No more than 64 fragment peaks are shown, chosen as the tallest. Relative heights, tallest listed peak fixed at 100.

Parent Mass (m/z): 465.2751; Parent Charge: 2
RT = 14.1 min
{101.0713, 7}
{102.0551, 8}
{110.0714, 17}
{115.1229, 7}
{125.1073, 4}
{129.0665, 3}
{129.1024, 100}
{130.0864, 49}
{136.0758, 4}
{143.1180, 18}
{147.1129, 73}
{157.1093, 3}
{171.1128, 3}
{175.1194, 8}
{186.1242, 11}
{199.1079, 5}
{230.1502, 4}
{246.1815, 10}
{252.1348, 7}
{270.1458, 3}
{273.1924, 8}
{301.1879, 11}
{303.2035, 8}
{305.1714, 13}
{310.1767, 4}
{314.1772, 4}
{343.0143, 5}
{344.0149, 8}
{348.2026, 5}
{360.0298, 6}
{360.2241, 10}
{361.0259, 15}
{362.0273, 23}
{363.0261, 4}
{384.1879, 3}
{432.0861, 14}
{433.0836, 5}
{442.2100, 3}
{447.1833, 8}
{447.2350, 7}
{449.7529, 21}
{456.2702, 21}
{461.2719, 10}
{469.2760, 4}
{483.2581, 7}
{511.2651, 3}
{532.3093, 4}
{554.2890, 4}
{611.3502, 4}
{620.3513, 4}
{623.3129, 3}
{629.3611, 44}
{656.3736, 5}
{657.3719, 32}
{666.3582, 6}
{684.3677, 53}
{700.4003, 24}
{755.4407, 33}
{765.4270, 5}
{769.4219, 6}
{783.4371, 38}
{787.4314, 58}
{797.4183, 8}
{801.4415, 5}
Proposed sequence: KTAPADKAK
Match confidence: almost certain
PTMs: none
Calculated monoisotopic mass: 928.5342 Da
Mass error: +1.6 ppm
Explained intensity: 50%
Backbone bonds with an ion: 6 of 8
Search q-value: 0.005
Neutral mass: 928.536 Da
Assigned peaks: 129.10 [y1-H2O+]; 130.09 [y1-NH3+]; 147.11 [y1+]; 230.15 [b2+]; 252.13 [int TAP-H2O]; 270.15 [int TAP]; 273.19 [a3+]; 301.19 [b3+]; 456.27 [prec-H2O++]; 461.27 [y4+]; 469.28 [b5+]; 483.26 [int PADKA]; 532.31 [y5+]; 611.35 [y6-H2O+]; 629.36 [y6+]; 700.40 [y7+]; 755.44 [a8+]; 765.43 [b8-H2O+]; 783.44 [b8+]; 801.44 [y8+]

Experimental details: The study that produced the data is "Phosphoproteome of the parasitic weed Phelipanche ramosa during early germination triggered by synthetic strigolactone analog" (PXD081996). The sample: organism: Phelipanche ramosa; material: seeds. The digest was prepared with trypsin. MS2 spectra: HCD, acquired on Orbitrap Exploris 240.